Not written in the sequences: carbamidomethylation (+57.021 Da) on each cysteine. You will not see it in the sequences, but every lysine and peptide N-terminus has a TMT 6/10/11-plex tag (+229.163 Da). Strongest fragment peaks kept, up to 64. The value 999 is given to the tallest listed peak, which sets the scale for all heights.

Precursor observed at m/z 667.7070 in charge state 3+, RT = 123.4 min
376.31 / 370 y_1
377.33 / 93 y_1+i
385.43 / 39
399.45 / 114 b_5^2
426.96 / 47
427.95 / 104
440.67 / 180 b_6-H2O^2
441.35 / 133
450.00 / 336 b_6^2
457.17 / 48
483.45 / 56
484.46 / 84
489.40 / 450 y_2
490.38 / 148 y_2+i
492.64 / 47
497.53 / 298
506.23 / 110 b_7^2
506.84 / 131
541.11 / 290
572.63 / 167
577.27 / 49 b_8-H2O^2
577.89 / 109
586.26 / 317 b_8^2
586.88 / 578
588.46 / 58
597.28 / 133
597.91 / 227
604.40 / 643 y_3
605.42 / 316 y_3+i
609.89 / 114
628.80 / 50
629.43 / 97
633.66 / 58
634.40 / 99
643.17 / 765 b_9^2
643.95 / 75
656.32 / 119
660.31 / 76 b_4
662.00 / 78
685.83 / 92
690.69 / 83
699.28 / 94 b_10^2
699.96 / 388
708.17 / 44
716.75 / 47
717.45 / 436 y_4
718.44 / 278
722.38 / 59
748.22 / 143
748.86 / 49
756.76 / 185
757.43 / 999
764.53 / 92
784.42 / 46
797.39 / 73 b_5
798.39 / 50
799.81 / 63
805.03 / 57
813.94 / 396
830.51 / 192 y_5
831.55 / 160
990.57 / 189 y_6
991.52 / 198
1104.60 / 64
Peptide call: QNGMHTLCLLDIK
Certainty: secure
Modified residues: only the fixed ones; Chemical formula: C81[13C]8H151N21[15N]2O24S2; Calculated monoisotopic mass: 2000.0953 Da; Precursor error: +1.9 ppm; Intensity explained: 42%; Cleavages seen: 9 of 12; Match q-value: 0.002; Protein match: Diphthine methyl ester synthase (DPH5, Q9H2P9); Residues: 154-166; Species: Homo sapiens; Observed mass: 2000.099 Da; Order taken from the database: Q1-M4

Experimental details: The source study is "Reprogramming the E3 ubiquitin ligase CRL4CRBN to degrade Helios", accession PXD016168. The biological material was derived from Homo sapiens. Conditions of this sample: run type: fraction series; strain: Jurkat; material: cells; health: T-cell acute lymphoblastic leukemia cell line; time: 4 hours; tmt channels: vehicle (DMSO) x3, ALV1 1 µM, ALV2 1 µM; fraction: 6. The proteins had been digested by trypsin. The peptide ions were fragmented by CID; the mass spectrometer was Orbitrap Fusion Lumos. The fragment scans are low resolution (about ±0.5 m/z).